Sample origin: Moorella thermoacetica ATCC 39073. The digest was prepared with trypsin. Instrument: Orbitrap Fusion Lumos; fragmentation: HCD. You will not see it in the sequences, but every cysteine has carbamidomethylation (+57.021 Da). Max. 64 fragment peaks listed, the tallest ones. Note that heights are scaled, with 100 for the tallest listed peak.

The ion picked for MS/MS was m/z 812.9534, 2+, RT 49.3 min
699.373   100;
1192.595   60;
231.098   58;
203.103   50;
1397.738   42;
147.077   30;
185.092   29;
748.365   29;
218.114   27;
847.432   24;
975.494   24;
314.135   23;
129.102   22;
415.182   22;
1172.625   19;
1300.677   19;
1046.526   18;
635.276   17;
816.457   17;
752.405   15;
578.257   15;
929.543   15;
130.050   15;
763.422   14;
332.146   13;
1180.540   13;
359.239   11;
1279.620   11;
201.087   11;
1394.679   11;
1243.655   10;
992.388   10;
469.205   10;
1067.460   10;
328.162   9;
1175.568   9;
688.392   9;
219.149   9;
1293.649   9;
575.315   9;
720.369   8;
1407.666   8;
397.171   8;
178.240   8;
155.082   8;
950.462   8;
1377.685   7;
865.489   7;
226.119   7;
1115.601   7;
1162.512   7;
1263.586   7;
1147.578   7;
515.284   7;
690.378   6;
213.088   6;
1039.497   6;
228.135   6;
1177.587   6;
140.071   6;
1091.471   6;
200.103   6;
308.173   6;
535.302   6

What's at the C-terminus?
Arginine (R).

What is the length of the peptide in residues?
It contains 16 residues.

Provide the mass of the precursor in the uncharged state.
Neutral mass = 2 × (m/z − 1.00728) = 1623.892 Da.

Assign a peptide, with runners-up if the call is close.
1. VKPGAGGEIQLTDALR [very high, 99%]

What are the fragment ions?
y_3 at 359.239, y_5 at 575.315, y_6 at 688.392, y_7 at 816.457, y_8 at 929.543, y_10 at 1115.601, y_11 at 1172.625, y_12 at 1243.655, y_13 at 1300.677, y_14 at 1397.738, y_14^2+ at 699.373, y_15^2+ at 763.422, int PGA at 226.119, int PGAGGE at 469.205

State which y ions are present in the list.
y3, y5, y6, y7, y8, y10, y11, y12, y13, y14 and y15.

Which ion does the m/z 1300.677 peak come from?
m/z: 1300.677 | Ion: y_13 | Description: the last 13 residues (GAGGEIQLTDALR), charge 1+

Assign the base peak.
The peak at m/z 699.373 is assigned to y_14^2+, which represents the last 14 residues (PGAGGEIQLTDALR), charge 2+.

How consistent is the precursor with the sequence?
Theory gives m/z 812.9545; the error is then -1.3 ppm.